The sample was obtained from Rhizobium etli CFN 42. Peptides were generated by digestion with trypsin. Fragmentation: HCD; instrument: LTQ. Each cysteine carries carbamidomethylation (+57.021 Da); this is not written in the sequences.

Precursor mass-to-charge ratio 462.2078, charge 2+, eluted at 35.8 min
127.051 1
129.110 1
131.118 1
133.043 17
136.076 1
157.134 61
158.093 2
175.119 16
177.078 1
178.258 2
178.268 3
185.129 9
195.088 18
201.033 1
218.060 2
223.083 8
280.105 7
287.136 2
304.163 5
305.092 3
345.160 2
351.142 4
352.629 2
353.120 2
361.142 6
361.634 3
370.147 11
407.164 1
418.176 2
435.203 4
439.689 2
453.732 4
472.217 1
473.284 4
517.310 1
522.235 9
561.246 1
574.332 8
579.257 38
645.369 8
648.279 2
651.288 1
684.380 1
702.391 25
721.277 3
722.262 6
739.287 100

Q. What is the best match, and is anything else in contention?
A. AICGSMER
How sure: confident

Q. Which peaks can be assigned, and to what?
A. y1+ = 175.12, y2+ = 304.16, y3+ = 435.20, y4+ = 522.24, y5+ = 579.26, y6+ = 739.29, y6++ = 370.15, b2+ = 185.13, b3+ = 345.16, y1-NH3+ = 158.09, y2-NH3+ = 287.14, y3-NH3+ = 418.18, y5-H2O+ = 561.25, y6-H2O+ = 721.28, y6-NH3+ = 722.26, y6-H2O++ = 361.14, y6-NH3++ = 361.63, a2+ = 157.13, internal-CG = 218.06, internal-CGS = 305.09, immonium C(cam) = 133.04

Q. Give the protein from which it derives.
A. Threonine--tRNA ligase (thrS, Q2K859), residues 532 to 539.

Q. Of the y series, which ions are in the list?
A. y1, y2, y3, y4, y5 and y6.

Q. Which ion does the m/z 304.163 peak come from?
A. The ion at m/z 304.163 is y2+, corresponding to the last 2 residues (ER), charge 1+.